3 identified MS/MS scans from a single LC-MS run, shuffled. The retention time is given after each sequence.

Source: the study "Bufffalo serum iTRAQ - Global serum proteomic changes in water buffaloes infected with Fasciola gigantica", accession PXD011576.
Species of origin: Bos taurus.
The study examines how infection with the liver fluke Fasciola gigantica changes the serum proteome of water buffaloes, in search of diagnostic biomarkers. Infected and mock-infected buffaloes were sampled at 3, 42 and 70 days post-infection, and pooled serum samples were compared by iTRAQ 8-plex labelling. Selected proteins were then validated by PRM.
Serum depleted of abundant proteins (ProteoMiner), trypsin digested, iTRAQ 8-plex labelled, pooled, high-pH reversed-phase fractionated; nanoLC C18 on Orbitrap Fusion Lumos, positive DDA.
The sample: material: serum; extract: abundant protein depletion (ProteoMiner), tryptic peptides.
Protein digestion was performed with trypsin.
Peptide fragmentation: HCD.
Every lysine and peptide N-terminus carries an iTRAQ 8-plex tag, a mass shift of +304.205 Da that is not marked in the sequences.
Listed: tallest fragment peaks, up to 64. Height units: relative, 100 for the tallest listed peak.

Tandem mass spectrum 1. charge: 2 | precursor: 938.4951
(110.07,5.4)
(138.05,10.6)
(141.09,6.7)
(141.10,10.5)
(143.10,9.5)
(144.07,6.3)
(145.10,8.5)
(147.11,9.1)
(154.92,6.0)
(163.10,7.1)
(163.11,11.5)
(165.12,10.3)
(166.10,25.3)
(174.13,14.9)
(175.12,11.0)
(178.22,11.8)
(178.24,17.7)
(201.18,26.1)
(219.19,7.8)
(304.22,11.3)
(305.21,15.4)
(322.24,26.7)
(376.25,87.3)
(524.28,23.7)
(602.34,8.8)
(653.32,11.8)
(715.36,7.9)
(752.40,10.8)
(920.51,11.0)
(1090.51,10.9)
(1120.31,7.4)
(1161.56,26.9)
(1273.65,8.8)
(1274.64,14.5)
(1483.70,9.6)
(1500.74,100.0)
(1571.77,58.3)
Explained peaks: 175.12 = y1, 524.28 = y4, 653.32 = y5, 752.40 = y6, 1090.51 = y9, 1161.56 = y10, 1274.64 = y11, 1500.74 = y13, 376.25 = b1, 602.34 = b3, 1483.70 = y13-NH3, 110.07 = imm(H), 305.21 = whole tag
Putative peptide: APEIANSHVEYSVR
Confidence: almost certain, 99%
tR = 35.6 min

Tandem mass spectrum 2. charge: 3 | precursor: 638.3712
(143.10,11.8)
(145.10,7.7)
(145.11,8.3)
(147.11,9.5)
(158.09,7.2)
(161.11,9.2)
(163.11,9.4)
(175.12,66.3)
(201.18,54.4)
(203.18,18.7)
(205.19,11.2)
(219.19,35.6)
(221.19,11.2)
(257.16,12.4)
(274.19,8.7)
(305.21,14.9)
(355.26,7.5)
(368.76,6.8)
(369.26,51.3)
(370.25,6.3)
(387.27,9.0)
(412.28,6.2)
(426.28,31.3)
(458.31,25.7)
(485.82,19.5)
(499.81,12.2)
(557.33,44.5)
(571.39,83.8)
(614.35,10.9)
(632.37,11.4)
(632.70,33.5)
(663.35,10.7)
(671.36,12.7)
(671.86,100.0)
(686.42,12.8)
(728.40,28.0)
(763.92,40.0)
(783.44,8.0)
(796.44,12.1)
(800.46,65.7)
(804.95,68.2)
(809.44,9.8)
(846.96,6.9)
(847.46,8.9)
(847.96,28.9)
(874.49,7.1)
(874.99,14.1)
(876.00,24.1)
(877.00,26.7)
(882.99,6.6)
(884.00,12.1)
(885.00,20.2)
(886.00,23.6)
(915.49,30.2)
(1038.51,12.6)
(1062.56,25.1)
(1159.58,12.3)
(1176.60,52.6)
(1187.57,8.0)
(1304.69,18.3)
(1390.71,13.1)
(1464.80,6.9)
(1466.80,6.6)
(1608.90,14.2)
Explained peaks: 175.12 = y1, 274.19 = y2, 387.27 = y3, 458.31 = y4, 571.39 = y5, 686.42 = y6, 800.46 = y7, 915.49 = y8, 1062.56 = y9, 1176.60 = y10, 369.26 = b1++, 426.28 = b2++, 499.81 = b3++, 557.33 = b4++, 614.35 = b5++, 671.86 = b6++, 728.40 = b7++, 763.92 = b8++, 158.09 = y1-NH3, 257.16 = y2-NH3, 370.25 = y3-NH3, 783.44 = y7-NH3, 1159.58 = y10-NH3, 663.35 = b6-NH3++, 632.37 = parent-H2O+++, 632.70 = parent-NH3+++, 305.21 = whole tag
Putative peptide: KNFDNDIALVR
Confidence: almost certain, 99%
tR = 44.6 min

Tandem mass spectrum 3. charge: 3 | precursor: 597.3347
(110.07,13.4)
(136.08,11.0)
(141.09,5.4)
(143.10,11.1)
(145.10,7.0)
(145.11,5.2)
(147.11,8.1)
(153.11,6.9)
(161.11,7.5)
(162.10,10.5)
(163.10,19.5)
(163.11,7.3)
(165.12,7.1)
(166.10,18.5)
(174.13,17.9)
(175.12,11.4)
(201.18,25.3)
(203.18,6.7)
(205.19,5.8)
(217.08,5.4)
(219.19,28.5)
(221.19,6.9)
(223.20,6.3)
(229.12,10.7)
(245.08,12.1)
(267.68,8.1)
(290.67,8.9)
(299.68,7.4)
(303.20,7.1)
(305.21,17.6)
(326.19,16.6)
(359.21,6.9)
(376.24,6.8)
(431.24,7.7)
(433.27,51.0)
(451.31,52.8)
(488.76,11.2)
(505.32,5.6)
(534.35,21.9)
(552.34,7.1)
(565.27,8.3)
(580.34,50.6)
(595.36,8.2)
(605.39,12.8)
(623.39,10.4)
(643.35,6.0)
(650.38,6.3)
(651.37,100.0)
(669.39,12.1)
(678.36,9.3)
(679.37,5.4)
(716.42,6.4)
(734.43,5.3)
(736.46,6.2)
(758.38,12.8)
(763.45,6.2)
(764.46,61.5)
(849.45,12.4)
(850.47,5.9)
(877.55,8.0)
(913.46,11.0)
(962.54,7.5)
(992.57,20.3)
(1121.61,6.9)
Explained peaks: 451.31 = y1, 299.68 = y2++, 669.39 = y3, 913.46 = y5, 679.37 = y9++, 433.27 = b1, 580.34 = b2, 651.37 = b3, 764.46 = b4, 877.55 = b5, 992.57 = b6, 1121.61 = b7, 534.35 = y2-CH4SO, 267.68 = y2-CH4SO++, 605.39 = y3-CH4SO, 734.43 = y4-CH4SO, 849.45 = y5-CH4SO, 962.54 = y6-CH4SO, 552.34 = a2, 623.39 = a3, 736.46 = a4, 217.08 = internal DE-CO, 229.12 = internal LD, 245.08 = internal DE, 305.21 = whole tag
Putative peptide: QFAILDEAM[+15.9949]K
Confidence: almost certain, 99%
tR = 47.1 min